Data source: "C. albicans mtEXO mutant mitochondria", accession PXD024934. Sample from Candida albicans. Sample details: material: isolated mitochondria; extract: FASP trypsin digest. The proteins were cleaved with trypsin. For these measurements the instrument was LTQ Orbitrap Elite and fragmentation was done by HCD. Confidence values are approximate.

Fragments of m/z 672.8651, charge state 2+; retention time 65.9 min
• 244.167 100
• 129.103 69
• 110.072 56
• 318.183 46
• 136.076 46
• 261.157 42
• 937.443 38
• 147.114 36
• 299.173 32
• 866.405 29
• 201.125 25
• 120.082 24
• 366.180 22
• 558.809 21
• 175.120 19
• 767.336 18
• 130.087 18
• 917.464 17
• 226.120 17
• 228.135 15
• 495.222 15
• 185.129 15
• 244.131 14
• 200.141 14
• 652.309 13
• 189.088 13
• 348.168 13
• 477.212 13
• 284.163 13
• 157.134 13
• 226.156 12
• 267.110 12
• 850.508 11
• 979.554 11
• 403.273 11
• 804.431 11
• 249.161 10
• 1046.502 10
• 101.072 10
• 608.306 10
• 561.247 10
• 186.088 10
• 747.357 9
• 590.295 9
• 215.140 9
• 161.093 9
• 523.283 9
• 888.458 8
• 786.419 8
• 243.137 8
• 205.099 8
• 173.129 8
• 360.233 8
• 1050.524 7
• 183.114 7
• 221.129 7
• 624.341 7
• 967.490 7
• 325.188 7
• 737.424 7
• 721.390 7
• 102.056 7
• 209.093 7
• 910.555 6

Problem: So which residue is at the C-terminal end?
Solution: K, that is, lysine.

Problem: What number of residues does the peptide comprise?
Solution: Length: 11 residues.

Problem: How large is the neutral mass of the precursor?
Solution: Take the m/z, subtract 1.00728, multiply what remains by 2, and you get 1343.716 Da.

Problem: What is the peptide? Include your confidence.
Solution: EVHELLTYVNK
How sure: 99%

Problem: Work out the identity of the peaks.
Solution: 129.10 is y1-H2O | 110.07 is immonium H | 136.08 is immonium Y | 261.16 is y2 | 147.11 is y1 | 201.13 is a2 | 366.18 is b3 | 558.81 is y9++ | 130.09 is y1-NH3 | 495.22 is b4 | 244.13 is y2-NH3 | 348.17 is b3-H2O | 477.21 is b4-H2O | 850.51 is y7 | 979.55 is y8 | 804.43 is b7-H2O | 608.31 is b5 | 590.30 is b5-H2O | 624.34 is y5 | 967.49 is b8-H2O | 737.42 is y6 | 721.39 is b6 | 102.06 is a1

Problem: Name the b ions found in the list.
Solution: b3, b4, b5 and b6.

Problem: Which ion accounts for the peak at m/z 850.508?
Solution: What appears at m/z 850.508 is y7, namely the last 7 residues (LLTYVNK), charge 1+.

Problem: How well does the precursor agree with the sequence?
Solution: Since the calculated m/z is 672.8615, the error works out to +5.3 ppm.

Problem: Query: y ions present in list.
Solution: y1, y2, y5, y6, y7, y8 and y9.